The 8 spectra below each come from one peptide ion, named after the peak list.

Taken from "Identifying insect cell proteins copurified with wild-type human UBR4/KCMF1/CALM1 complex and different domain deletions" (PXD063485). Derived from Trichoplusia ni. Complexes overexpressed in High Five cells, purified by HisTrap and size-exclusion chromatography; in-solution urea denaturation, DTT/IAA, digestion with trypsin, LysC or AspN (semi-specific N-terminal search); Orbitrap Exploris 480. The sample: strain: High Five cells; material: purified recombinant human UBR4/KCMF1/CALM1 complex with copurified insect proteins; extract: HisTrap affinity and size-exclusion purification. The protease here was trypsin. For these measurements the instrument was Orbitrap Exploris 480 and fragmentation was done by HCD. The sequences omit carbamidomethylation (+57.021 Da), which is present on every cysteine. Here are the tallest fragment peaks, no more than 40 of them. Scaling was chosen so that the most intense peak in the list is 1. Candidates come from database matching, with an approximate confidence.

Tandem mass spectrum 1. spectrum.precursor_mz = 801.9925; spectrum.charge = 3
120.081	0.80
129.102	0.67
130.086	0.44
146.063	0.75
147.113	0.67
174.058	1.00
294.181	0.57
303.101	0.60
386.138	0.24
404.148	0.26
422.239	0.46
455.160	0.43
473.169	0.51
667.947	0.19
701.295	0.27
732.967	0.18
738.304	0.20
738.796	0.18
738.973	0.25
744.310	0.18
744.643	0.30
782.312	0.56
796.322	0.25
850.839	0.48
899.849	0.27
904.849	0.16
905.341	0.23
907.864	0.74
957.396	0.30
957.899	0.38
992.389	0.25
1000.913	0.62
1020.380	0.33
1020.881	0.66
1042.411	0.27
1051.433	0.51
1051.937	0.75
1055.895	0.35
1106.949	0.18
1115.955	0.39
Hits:
* (ac)-METSVNHSMCRCCASEGAFK | 0.99
Assignments:
120.08,immonium F
129.10,y1-18
130.09,y1-17
146.06,a1
147.11,y1
174.06,b1
294.18,y2
303.10,b2
386.14,b3-18
404.15,b3
422.24,y4
473.17,b4-18
701.30,y18^3
738.80,y12^2
744.31,y19^3
744.64,y19^3 iso1
782.31,y13^2
796.32,precursor-17^3
850.84,y14^2
907.86,y15^2
957.40,y16^2
957.90,y16^2 iso1
1000.91,y17^2
1020.38,b17^2
1020.88,b17^2 iso1
1051.43,y18^2
1051.94,y18^2 iso1
1055.90,b18^2
1106.95,y19-18^2
1115.96,y19^2

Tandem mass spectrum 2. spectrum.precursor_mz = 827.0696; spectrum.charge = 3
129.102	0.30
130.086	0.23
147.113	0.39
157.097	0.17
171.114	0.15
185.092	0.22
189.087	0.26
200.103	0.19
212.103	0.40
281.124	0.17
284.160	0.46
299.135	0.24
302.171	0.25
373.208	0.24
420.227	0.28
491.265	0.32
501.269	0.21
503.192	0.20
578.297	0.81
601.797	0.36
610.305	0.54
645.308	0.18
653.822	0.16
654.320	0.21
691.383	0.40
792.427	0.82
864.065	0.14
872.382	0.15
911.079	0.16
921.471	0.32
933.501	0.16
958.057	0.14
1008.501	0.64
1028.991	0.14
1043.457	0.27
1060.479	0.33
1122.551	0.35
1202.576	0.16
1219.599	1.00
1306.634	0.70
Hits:
* STLAQMNEQGISPNSETLSACLK | 0.90
Assignments:
129.10,y1-18
130.09,y1-17
147.11,y1
157.10,internal SP-28
171.11,internal GI
185.09,internal SP
189.09,b2
200.10,internal AQ
212.10,internal PN
281.12,internal SPN-18
284.16,b3-18
299.14,internal SPN
302.17,b3
373.21,b4
420.23,y3
491.27,y4
501.27,b5
503.19,internal QMNE
578.30,y5
601.80,y11-17^2
610.31,y11^2
645.31,y12-17^2
653.82,y12^2
654.32,y12^2 iso1
691.38,y6
792.43,y7
921.47,y8
1008.50,y9
1043.46,b10-17
1060.48,b10
1122.55,y10
1202.58,y11-17
1219.60,y11
1306.63,y12

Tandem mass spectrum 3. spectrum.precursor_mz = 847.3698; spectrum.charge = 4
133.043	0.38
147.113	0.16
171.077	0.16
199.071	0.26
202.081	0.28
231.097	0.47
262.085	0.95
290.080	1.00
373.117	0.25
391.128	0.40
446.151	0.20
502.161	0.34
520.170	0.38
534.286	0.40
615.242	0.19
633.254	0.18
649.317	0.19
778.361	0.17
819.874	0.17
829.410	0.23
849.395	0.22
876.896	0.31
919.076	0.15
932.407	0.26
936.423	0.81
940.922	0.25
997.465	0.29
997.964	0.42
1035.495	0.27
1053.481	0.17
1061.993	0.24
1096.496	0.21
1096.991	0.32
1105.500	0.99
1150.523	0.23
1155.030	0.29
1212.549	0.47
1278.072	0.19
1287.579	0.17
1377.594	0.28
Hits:
* CETELSNEDVSELQNHVDHDVSAEDSNSVK | 0.99
Assignments:
133.04,a1
147.11,y1
202.08,internal SN
231.10,internal ET
262.09,a2
290.08,b2
373.12,b3-18
391.13,b3
446.15,internal SNED
502.16,b4-18
520.17,b4
534.29,y5
615.24,b5-18
633.25,b5
649.32,y6
778.36,y7
819.87,y15^2
849.40,y8
876.90,y16^2
932.41,y17-17^2
936.42,y9
940.92,y17^2
997.47,y18^2
997.96,y18^2 iso1
1035.50,y10
1053.48,y19-17^2
1061.99,y19^2
1096.50,y20-18^2
1096.99,y20-17^2
1105.50,y20^2
1150.52,y11
1155.03,y21^2
1212.55,y22^2
1287.58,y12
1377.59,y25^2

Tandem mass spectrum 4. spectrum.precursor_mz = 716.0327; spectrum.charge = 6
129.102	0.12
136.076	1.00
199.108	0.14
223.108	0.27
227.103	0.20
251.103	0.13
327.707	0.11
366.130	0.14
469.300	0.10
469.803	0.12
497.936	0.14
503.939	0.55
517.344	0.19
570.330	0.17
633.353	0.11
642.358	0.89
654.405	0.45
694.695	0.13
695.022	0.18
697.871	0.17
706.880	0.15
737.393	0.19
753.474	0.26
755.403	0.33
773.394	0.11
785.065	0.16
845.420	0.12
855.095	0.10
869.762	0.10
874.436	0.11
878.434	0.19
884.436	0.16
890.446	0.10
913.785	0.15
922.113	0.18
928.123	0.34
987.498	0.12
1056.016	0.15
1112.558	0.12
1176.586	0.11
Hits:
* YSDLLNDNQRLEREVQHLQQTSNPEGSSDALVHTLRK | 0.90
Assignments:
129.10,y1-18
136.08,immonium Y
199.11,internal PE-28
223.11,a2
227.10,internal PE
251.10,b2
327.71,y5^2
366.13,b3
469.30,y8^2
469.80,y8^2 iso1
503.94,y14^3
517.34,y4
570.33,y10^2
633.35,y12-18^2
642.36,y12^2
654.41,y5
697.87,y13-18^2
706.88,y13^2
753.47,y6
755.40,y14^2
773.39,y21^3
928.12,b23^3
1056.02,b17^2
1112.56,b18^2
1176.59,b19^2

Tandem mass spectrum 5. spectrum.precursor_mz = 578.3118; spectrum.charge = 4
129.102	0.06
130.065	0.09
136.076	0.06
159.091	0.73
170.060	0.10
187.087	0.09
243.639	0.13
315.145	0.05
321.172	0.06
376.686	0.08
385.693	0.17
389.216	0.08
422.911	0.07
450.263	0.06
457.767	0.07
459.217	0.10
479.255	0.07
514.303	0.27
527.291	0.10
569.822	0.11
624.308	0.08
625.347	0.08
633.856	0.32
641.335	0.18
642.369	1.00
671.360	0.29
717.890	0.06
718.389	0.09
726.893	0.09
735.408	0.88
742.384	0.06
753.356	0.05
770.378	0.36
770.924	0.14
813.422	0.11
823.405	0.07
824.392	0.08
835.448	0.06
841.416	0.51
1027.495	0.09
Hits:
* QREINEAWQQLQARANARK | 0.90
Assignments:
129.10,y1-18
159.09,immonium W
315.15,internal WQ
321.17,b5^2
376.69,b6-18^2
385.69,b6^2
457.77,y8^2
527.29,b4
569.82,y10-17^2
624.31,b5-17
633.86,y11-17^2
641.34,b5
642.37,y11^2
726.89,y12-17^2
735.41,y12^2
742.38,a6
753.36,b6-17
770.38,b6
770.92,y13^2
813.42,a7
823.41,b7-18
824.39,b7-17
835.45,y14^2
841.42,b7
1027.50,b8

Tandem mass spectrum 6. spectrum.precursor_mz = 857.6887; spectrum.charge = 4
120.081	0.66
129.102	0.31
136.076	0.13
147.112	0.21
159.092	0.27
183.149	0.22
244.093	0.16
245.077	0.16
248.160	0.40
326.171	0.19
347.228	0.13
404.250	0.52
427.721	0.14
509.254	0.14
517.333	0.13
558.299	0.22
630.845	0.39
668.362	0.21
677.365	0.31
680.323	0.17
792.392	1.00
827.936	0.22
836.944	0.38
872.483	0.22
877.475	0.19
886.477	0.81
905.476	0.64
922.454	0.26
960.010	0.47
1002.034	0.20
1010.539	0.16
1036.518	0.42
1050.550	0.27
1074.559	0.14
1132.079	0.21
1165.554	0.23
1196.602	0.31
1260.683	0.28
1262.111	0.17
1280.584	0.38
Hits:
* WAREHLEKPIPIDSVFTQDEMIDCIGVTK | 0.90
Assignments:
120.08,immonium F
129.10,y1-18
147.11,y1
159.09,immonium W
244.09,internal QD
245.08,internal DE
248.16,y2
326.17,internal PID
347.23,y3
404.25,y4
517.33,y5
558.30,b14^3
630.85,b10^2
677.37,y6
680.32,b5
792.39,y7
827.94,b14-18^2
836.94,b14^2
877.48,b15-18^2
886.48,b15^2
905.48,y8
922.45,b7
960.01,b16^2
1010.54,b17^2
1036.52,y9
1050.55,b8
1074.56,b18^2
1132.08,b19^2
1165.55,y10
1196.60,b20^2
1260.68,b10
1262.11,b21^2
1280.58,y11

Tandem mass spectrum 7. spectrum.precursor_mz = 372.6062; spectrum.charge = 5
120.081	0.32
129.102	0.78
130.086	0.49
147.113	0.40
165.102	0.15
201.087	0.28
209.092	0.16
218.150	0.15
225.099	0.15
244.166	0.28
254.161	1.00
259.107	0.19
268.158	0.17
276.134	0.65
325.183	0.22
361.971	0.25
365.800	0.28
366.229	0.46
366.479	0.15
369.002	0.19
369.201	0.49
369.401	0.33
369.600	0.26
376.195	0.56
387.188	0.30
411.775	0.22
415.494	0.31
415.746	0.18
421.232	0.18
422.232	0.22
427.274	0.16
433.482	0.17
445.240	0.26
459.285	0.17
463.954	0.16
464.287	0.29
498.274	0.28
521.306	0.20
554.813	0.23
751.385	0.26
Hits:
* IRQHSELHQQVREAK | 0.90
Assignments:
129.10,y1-18
130.09,y1-17
147.11,y1
218.15,y2
268.16,b4^2
369.00,precursor-18^5
369.20,precursor-17^5
369.40,precursor-17^5 iso1
369.60,precursor-17^5 iso2
376.20,b6^2
421.23,y7-17^2
498.27,y8^2
554.81,y9^2
751.39,b6

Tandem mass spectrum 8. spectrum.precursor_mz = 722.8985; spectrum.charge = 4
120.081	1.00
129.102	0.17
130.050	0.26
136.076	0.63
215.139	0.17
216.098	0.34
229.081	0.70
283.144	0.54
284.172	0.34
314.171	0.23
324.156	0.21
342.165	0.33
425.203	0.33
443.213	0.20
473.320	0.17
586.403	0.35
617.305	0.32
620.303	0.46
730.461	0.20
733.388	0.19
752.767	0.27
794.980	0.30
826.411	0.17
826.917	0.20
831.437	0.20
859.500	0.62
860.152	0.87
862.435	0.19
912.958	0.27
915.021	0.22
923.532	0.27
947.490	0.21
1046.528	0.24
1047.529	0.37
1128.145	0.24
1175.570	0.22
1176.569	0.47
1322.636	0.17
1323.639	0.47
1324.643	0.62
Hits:
* FYPPEPAQLQEELTRYQLVLAVRK | 0.90
Assignments:
120.08,immonium F
129.10,y1-18
136.08,immonium Y
283.14,a2
324.16,internal PPE
473.32,y4
586.40,y5
620.30,internal PPEPAQ
730.46,y12^2
794.98,y13^2
859.50,y14^2
860.15,y22^3
915.02,y15-17^2
923.53,y15^2
1128.15,y19^2